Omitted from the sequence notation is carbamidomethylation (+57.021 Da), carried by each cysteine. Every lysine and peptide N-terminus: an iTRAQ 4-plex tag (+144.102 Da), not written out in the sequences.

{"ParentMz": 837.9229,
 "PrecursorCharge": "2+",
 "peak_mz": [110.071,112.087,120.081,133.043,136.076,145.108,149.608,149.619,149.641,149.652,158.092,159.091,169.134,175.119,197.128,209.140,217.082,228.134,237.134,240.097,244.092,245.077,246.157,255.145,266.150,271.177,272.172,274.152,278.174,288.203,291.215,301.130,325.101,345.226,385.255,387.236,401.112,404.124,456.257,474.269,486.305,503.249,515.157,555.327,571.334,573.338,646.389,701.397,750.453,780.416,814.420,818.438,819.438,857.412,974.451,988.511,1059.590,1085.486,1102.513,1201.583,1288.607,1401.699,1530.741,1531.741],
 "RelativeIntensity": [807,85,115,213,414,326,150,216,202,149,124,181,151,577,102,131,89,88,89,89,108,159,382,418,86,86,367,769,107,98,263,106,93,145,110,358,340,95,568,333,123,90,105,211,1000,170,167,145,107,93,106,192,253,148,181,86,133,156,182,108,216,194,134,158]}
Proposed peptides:
#1 ELSVQCAGDWLPR (0.99)
Monoisotopic mass: 1673.8317 Da; Protein match: Alpha-1,3/1,6-mannosyltransferase ALG2 (Alg2, Q9DBE8); Location: 65-77; Taxon: Mus musculus; Precursor neutral mass: 1673.831 Da; Order not fixed by the main ion series: A7-D9
Assignments:
175.119  y1
272.172  y2
385.255  y3
571.334  y4
814.420  y7
974.451  y8
1102.513  y9
1201.583  y10
1288.607  y11
1401.699  y12
274.152  b1
387.236  b2
474.269  b3
573.338  b4
701.397  b5
158.092  y1-NH3
255.145  y2-NH3
1085.486  y9-NH3
456.257  b3-H2O
555.327  b4-H2O
246.157  a1
228.134  internal-VQ
244.092  internal-AGD
404.124  internal-CAGD
112.087  R-NH3 immonium
133.043  C(cam) immonium
159.091  W immonium
145.108  cleaved tag

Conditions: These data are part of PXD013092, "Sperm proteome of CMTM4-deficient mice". The origin of the sample is Mus musculus. The sample: material: sperm; itraq mix: Cmtm4 knockout and wild type. Digest: trypsin. Instrument used: Q Exactive.